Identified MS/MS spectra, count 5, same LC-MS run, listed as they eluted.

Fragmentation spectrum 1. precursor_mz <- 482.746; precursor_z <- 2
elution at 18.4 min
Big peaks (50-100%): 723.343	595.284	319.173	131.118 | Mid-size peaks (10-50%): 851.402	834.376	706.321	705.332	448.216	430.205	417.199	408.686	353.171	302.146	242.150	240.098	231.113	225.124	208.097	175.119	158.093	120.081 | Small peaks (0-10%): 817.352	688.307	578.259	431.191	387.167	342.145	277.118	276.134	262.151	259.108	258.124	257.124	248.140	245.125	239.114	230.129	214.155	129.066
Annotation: 175.12 y1 +R, 262.15 y2 +S, 319.17 y3 +G, 448.22 y4 +E, 595.28 y5 +F, 723.34 y6 +Q, 851.40 y7 +Q, 242.15 b2 +LQ, 158.09 y1-17, 245.13 y2-17, 302.15 y3-17, 430.21 y4-18, 431.19 y4-17, 578.26 y5-17, 705.33 y6-18, 706.32 y6-17, 353.17 y6-18^2+, 834.38 y7-17, 417.20 y7-18^2+, 225.12 b2-17, 214.16 a2, 248.14 QF-28 internal, 257.12 QQ internal, 259.11 FE-18 internal, 276.13 QF internal, 277.12 FE internal, 120.08 immonium F
Peptide call: LQQFEGSR
Probability: 0.99
Calculated monoisotopic mass: 963.4774 Da

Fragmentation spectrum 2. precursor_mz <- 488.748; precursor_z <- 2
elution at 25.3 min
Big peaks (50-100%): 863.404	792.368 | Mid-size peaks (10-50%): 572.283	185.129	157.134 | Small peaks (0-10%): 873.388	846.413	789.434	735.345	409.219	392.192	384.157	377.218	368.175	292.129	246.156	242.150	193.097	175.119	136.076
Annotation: 175.12 y1 +R, 246.16 y2 +A, 409.22 y3 +Y, 572.28 y4 +Y, 735.35 y5 +Y, 368.18 y5^2+, 792.37 y6 +G, 863.40 y7 +A, 185.13 b2 +IA, 242.15 b3 +G, 392.19 y3-17, 157.13 a2, 292.13 AGY internal, 384.16 GYY internal, 136.08 immonium Y
Peptide call: IAGYYYAR
Probability: 0.99
Calculated monoisotopic mass: 975.4814 Da

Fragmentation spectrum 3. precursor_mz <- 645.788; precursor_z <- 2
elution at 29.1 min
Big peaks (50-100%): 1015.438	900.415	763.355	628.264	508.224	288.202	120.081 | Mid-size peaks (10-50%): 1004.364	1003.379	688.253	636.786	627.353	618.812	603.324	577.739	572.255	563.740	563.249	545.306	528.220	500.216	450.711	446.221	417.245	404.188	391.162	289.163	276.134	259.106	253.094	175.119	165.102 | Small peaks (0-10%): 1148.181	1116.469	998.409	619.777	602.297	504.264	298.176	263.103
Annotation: 175.12 y1 +R, 288.20 y2 +L, 417.25 y3 +E, 603.32 y4 +W, 763.36 y5 +C(+57.02), 900.42 y6 +H, 450.71 y6^2+, 1015.44 y7 +D, 508.22 y7^2+, 572.26 y8^2+ +Q, 276.13 b2 +FQ, 391.16 b3 +D, 528.22 b4 +H, 688.25 b5 +C(+57.02), 1003.38 b7 +WE, 998.41 y7-17, 563.25 y8-18^2+, 563.74 y8-17^2+, 259.11 b2-17, 636.79 precursor-18^2+, 253.09 DH internal, 120.08 immonium F
Peptide call: FQDHC(+57.02)WELR
Probability: 0.99
Calculated monoisotopic mass: 1289.5611 Da

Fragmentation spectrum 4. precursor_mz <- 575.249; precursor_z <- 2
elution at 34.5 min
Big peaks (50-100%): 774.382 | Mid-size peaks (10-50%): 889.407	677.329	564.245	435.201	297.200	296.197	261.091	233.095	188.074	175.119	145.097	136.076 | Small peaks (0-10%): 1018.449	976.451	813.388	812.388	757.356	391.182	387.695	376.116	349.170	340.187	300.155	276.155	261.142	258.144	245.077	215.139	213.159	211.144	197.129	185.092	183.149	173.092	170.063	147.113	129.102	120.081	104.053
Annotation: 175.12 y1 +R, 435.20 y3 +ME, 564.25 y4 +E, 677.33 y5 +L, 774.38 y6 +P, 387.70 y6^2+, 889.41 y7 +D, 1018.45 y8 +E, 261.09 b2 +ME, 376.12 b3 +D, 757.36 y6-17, 233.10 a2, 183.15 PL-28 internal, 211.14 PL internal, 245.08 ED internal, 340.19 PLE internal, 104.05 immonium M
Peptide call: MEDPLEMER
Probability: 0.99
Calculated monoisotopic mass: 1148.4842 Da

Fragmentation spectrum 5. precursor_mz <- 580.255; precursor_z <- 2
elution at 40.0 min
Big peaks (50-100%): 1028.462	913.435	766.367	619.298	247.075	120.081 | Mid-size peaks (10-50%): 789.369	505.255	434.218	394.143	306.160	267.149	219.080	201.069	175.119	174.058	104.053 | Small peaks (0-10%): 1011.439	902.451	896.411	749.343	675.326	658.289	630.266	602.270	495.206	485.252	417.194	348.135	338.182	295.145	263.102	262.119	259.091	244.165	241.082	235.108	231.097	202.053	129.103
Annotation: 175.12 y1 +R, 306.16 y2 +M, 434.22 y3 +Q, 505.26 y4 +A, 619.30 y5 +N, 766.37 y6 +F, 913.44 y7 +F, 1028.46 y8 +D, 247.08 b2 +MD, 394.14 b3 +F, 417.19 y3-17, 602.27 y5-17, 749.34 y6-17, 896.41 y7-17, 1011.44 y8-17, 219.08 a2, 235.11 DF-28 internal, 262.12 FN internal, 263.10 DF internal, 267.15 FF-28 internal, 295.15 FF internal, 104.05 immonium M, 120.08 immonium F
Peptide call: MDFFNAQMR
Probability: 0.99
Calculated monoisotopic mass: 1158.4950 Da

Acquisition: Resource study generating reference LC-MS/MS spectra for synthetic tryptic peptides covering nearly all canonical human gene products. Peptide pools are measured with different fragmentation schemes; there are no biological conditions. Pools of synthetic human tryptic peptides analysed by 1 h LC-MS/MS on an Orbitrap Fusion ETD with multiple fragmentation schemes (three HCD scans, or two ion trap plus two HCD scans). Recorded for this sample: run type: standard. Which fragmentation method? HCD. These are synthetic peptides, not a digest.